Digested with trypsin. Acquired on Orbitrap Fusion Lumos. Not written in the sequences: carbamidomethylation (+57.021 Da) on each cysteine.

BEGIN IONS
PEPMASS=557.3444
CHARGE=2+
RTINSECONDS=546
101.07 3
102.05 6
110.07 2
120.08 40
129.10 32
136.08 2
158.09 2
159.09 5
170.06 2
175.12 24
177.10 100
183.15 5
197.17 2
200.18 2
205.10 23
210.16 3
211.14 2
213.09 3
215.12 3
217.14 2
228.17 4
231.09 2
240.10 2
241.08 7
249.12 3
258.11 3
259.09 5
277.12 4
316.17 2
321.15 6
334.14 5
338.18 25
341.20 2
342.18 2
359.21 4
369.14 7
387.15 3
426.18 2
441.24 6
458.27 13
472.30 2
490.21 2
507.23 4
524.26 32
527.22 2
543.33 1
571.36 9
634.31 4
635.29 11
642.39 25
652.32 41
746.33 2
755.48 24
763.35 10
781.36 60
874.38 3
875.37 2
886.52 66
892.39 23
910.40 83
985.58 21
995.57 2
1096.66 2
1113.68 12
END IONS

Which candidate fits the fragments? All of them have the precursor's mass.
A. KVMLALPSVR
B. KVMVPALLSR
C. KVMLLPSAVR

A; KVMLALPSVR. Number of matched b and y ions: 11 for A, 7 for B and 8 for C.

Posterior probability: 0.99
What each peak is: 158.09 y1-17, 175.12 y1, 200.18 a2, 210.16 b2-18, 211.14 b2-17, 228.17 b2, 316.17 MLA internal, 341.20 b3-18, 342.18 b3-17, 359.21 b3, 441.24 y4-17, 458.27 y4, 472.30 b4, 543.33 b5, 571.36 y5, 642.39 y6, 755.48 y7, 886.52 y8, 985.58 y9, 1113.68 parent
Further peaks fit a co-eluting peptide: GFEEQWYR [z=2] - 205.10 b2, 334.14 b3, 338.18 y2, 524.26 y3, 652.32 y4, 781.36 y5, 910.40 y6